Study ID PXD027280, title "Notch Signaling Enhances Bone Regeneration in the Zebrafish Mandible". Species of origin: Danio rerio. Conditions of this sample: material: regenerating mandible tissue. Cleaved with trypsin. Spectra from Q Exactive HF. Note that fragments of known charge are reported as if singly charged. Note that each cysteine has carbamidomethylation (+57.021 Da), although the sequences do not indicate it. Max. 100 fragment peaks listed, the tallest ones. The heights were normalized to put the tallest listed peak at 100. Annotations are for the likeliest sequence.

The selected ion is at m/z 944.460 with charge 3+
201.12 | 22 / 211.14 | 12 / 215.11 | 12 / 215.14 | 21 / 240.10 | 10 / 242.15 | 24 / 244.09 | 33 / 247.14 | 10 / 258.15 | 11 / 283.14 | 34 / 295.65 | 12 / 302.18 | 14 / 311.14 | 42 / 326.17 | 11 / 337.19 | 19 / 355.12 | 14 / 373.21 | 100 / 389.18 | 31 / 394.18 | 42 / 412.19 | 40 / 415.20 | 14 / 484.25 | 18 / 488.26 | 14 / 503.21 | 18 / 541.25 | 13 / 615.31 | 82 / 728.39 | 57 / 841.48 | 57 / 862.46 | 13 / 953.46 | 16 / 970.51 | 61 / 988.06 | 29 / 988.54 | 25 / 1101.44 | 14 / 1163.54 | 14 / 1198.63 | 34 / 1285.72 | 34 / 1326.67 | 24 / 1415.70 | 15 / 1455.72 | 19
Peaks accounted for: TL internal (215.14), QD internal (244.09), y2-H2O+ (258.15), a2+ (283.14), b2+ (311.14), y3+ (373.21), b3-H2O+ (394.18), b3+ (412.19), y4-NH3+ (484.25), PFEE internal (503.21), b4-H2O+ (541.25), y5+ (615.31), y6+ (728.39), y7+ (841.48), y8+ (970.51), y10+ (1198.63), y11+ (1326.67), y12+ (1455.72)
Match: YFTFPFEETTLEQDLELINQPEK (confidence 90%)
Mods: none
Monoisotopic mass: 2830.3589 Da
Explained intensity: 65%
Bonds covered: 10 of 22
Source protein: Glycogen debranching enzyme isoform X2 (agla, A0AC58H2E3)
Residues: 430-452